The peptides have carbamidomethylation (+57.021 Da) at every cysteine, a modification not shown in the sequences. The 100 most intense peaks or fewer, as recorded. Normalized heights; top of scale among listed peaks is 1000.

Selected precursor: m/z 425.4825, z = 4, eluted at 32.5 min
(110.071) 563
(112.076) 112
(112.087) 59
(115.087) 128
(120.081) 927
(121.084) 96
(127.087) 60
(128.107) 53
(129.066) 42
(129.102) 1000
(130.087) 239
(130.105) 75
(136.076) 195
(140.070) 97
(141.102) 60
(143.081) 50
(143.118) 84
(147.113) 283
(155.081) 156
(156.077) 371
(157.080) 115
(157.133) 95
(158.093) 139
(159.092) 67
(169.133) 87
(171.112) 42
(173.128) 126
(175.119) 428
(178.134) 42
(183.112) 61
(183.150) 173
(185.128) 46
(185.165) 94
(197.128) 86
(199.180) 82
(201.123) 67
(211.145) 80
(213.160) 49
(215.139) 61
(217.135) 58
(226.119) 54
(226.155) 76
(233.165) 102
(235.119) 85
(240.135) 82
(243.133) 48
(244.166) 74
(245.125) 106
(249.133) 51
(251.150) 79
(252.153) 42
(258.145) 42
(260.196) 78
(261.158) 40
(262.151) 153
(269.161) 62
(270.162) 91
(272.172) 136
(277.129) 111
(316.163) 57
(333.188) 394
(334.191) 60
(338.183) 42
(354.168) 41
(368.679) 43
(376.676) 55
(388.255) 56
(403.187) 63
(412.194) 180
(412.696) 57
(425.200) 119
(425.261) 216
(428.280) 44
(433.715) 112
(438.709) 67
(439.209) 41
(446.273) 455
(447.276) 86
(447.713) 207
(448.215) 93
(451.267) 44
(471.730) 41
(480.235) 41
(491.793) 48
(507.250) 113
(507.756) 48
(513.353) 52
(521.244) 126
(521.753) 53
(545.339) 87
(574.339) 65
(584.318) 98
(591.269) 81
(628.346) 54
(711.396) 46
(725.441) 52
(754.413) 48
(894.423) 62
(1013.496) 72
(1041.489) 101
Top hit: AADQGHRSAFLVLASR 0.99
Mods: none | Elemental formula: C73H119N25O22 | Calculated monoisotopic mass: 1697.8962 Da | Explained intensity: 41% | Bond coverage: 10 of 15 | Observed mass: 1697.901 Da | Order taken from the database: D3-R7
Peak identities: 110.07: immonium H, 112.09: immonium R-NH3, 115.09: a2, 120.08: immonium F, 121.08: immonium F isotope, 143.08: b2, 158.09: y1-NH3, 175.12: y1, 245.13: y2-NH3, 262.15: y2, 316.16: y3-NH3, 333.19: y3, 334.19: y3 isotope, 368.68: b7^2, 403.19: b8-H2O^2, 412.19: b8^2, 412.70: b8^2 isotope, 438.71: b9-H2O^2, 439.21: b9-H2O^2 isotope, 446.27: y4, 447.28: y4 isotope, 447.71: b9^2, 448.22: b9^2 isotope, 521.24: b10^2, 545.34: y5, 894.42: b9, 1013.50: a10, 1041.49: b10

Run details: Experimental condition: run type: standard. Fragmented using HCD. Origin: chemical peptide synthesis.